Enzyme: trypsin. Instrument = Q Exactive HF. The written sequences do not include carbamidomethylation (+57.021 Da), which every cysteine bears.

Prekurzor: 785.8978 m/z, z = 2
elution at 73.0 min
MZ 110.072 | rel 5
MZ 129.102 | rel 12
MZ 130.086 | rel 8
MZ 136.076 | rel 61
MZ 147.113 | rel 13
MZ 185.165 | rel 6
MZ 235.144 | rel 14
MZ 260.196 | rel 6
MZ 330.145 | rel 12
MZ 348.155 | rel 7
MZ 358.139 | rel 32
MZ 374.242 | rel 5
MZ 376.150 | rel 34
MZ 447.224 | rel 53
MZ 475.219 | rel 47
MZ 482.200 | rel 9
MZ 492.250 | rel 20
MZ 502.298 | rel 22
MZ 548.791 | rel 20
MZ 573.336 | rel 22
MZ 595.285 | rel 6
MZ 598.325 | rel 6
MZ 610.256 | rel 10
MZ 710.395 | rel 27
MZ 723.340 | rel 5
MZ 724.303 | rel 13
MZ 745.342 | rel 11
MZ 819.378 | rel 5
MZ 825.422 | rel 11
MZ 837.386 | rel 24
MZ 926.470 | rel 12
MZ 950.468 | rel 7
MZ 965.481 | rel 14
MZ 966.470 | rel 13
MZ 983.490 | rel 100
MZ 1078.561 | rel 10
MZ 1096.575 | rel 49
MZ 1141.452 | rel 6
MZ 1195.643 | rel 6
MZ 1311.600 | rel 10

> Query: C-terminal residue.
Lysine, K.

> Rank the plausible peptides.
(pyro)-QTYVIGTDHAGANLK
Certainty: 0.99
Alternatives: none close

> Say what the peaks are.
imm H	110.072
y1-H2O	129.102
y1-NH3	130.086
imm Y	136.076
y1	147.113
y2	260.196
a3	348.155
b3-H2O	358.139
y3	374.242
b3	376.150
a4	447.224
b4	475.219
y10^2	492.250
y5	502.298
y11^2	548.791
y6	573.336
y12^2	598.325
y7	710.395
y8	825.422
y9	926.470
y10-H2O	965.481
y10-NH3	966.470
y10	983.490
y11-H2O	1078.561
y11	1096.575
y12	1195.643
b13	1311.600

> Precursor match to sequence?
We calculate m/z 785.8966, so the error is +1.5 ppm.

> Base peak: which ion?
m/z 983.490: y10, the last 10 residues (GTDHAGANLK), charge 1+.